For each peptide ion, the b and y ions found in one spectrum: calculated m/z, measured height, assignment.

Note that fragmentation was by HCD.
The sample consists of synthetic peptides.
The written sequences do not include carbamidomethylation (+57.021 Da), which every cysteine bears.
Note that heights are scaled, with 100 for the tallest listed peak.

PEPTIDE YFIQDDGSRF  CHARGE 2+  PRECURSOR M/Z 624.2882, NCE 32
	166.086 <71> [y1]
	311.139 <60> [b2]
	466.241 <50> [y4]
	581.268 <25> [y5]
	696.295 <52> [y6]
	824.353 <100> [y7]
	937.437 <75> [y8]

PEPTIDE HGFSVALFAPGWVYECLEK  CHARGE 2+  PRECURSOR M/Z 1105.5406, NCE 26
	147.113 <2> [y1]
	195.088 <16> [b2]
	276.155 <6> [y2]
	342.156 <12> [b3]
	389.239 <5> [y3]
	429.188 <6> [b4]
	528.257 <21> [b5]
	549.270 <11> [y4]
	599.294 <32> [b6]
	678.313 <7> [y5]
	685.356 <1> [b13^2+]
	712.378 <48> [b7]
	841.376 <15> [y6]
	859.446 <58> [b8]
	930.483 <100> [b9]
	940.444 <9> [y7]
	1008.500 <2> [y17^2+]
	1027.536 <1> [b10]
	1032.488 <1> [b18^2+]
	1037.011 <2> [y18^2+]
	1084.557 <2> [b11]
	1126.524 <3> [y8]
	1183.545 <4> [y9]
	1270.637 <6> [b12]
	1280.598 <92> [y10]
	1351.635 <40> [y11]
	1369.705 <7> [b13]
	1498.703 <26> [y12]
	1532.769 <3> [b14]
	1611.788 <11> [y13]
	1661.811 <2> [b15]
	1682.825 <9> [y14]
	1868.925 <10> [y16]

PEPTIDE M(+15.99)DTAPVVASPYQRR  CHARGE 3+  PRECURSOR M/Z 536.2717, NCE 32
	175.119 <3> [y1]
	263.070 <17> [b2]
	360.201 <1> [y5^2+]
	364.117 <4> [b3]
	403.717 <1> [y6^2+]
	435.154 <1> [b4]
	439.236 <5> [y7^2+]
	488.770 <12> [y8^2+]
	538.304 <8> [y9^2+]
	586.830 <100> [y10^2+]
	622.342 <38> [y4]
	622.349 <38> [y11^2+]
	672.873 <36> [y12^2+]
	719.395 <2> [y5]
	730.386 <18> [y13^2+]
	806.427 <1> [y6]
	877.464 <2> [y7]
	976.532 <1> [y8]

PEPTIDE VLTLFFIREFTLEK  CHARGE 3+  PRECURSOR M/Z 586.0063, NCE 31
	147.113 <12> [y1]
	213.160 <20> [b2]
	276.155 <7> [y2]
	314.207 <3> [b3]
	389.239 <3> [y3]
	490.287 <2> [y4]
	518.295 <1> [y8^2+]
	591.830 <5> [y9^2+]
	637.356 <2> [y5]
	665.364 <25> [y10^2+]
	721.906 <18> [y11^2+]
	766.398 <1> [y6]
	772.430 <100> [y12^2+]
	828.972 <19> [y13^2+]
	922.499 <2> [y7]
	1035.583 <2> [y8]
	1182.652 <3> [y9]
	1329.720 <4> [y10]

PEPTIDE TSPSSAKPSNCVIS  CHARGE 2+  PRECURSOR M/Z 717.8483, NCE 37
	189.087 <91> [b2]
	219.134 <100> [y2]
	373.172 <23> [b4]
	531.241 <23> [b6]
	559.251 <32> [b11^2+]
	659.336 <22> [b7]
	776.361 <49> [y7]
	904.456 <19> [y8]
	957.464 <27> [b10]
	975.493 <16> [y9]
	1062.525 <20> [y10]
	1117.494 <47> [b11]
	1149.557 <22> [y11]
	1216.563 <18> [b12]
	1246.610 <22> [y12]

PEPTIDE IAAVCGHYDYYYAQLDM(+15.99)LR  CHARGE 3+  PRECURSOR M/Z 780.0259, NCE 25
	175.119 <9> [y1]
	185.128 <39> [b2]
	256.166 <12> [b3]
	355.234 <10> [b4]
	396.208 <9> [y6^2+]
	513.258 <12> [y8^2+]
	550.265 <79> [y4]
	575.753 <10> [b10^2+]
	657.285 <27> [b11^2+]
	663.349 <84> [y5]
	738.816 <33> [b12^2+]
	774.335 <15> [b13^2+]
	791.408 <90> [y6]
	838.364 <11> [b14^2+]
	862.445 <88> [y7]
	987.435 <11> [b9]
	992.422 <16> [y15^2+]
	1025.508 <38> [y8]
	1041.956 <12> [y16^2+]
	1077.475 <71> [y17^2+]
	1112.993 <45> [y18^2+]
	1150.499 <53> [b10]
	1188.572 <12> [y9]
	1313.562 <100> [b11]

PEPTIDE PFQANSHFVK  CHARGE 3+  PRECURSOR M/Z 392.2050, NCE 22
	147.113 <27> [y1]
	245.128 <25> [b2]
	246.181 <8> [y2]
	265.658 <8> [y4^2+]
	309.174 <7> [y5^2+]
	366.195 <5> [y6^2+]
	373.187 <14> [b3]
	391.683 <27> [b7^2+]
	393.250 <17> [y3]
	401.714 <18> [y7^2+]
	444.224 <8> [b4]
	465.217 <37> [b8^2+]
	465.743 <49> [y8^2+]
	514.751 <12> [b9^2+]
	530.309 <13> [y4]
	539.277 <100> [y9^2+]
	558.267 <5> [b5]
	617.341 <14> [y5]
	645.299 <1> [b6]
	731.383 <15> [y6]
	782.358 <5> [b7]
	802.421 <41> [y7]
	930.479 <2> [y8]